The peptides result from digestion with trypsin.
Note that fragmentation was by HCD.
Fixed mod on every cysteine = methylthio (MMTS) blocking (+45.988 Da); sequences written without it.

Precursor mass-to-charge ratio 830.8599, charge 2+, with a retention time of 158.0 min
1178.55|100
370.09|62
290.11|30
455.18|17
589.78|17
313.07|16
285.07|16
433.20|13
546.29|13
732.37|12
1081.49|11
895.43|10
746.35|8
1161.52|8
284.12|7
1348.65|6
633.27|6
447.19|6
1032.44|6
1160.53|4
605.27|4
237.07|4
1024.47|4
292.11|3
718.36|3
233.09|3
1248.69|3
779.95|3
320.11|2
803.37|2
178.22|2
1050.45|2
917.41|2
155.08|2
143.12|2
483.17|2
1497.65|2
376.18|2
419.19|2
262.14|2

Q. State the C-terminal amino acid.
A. Lysine (K).

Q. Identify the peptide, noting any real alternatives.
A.
* YCGLPGEYWLGNDK - near certain

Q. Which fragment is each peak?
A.
y2 +DK: 262.14
y3 +N: 376.18
y4 +G: 433.20
y5 +L: 546.29
y6 +W: 732.37
y7 +Y: 895.43
y8 +E: 1024.47
y9 +G: 1081.49
y10 +P: 1178.55
y10^2: 589.78
y12 +GL: 1348.65
y13 +C: 1497.65
b2 +YC: 313.07
b3 +G: 370.09
b4 +L: 483.17
y10-H2O: 1160.53
y10-NH3: 1161.52
a2: 285.07
a4: 455.18
PG internal: 155.08
PGE internal: 284.12
CGL internal: 320.11
PGEY internal: 447.19
PGEYW internal: 633.27
PGEYWL internal: 746.35

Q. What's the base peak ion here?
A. At m/z 1178.55 the ion is y10, which denotes the last 10 residues (PGEYWLGNDK), charge 1+.

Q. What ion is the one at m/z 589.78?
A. Peak at m/z 589.78, assigned y10^2: the last 10 residues (PGEYWLGNDK), charge 2+.

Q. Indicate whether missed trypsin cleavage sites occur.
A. No, none.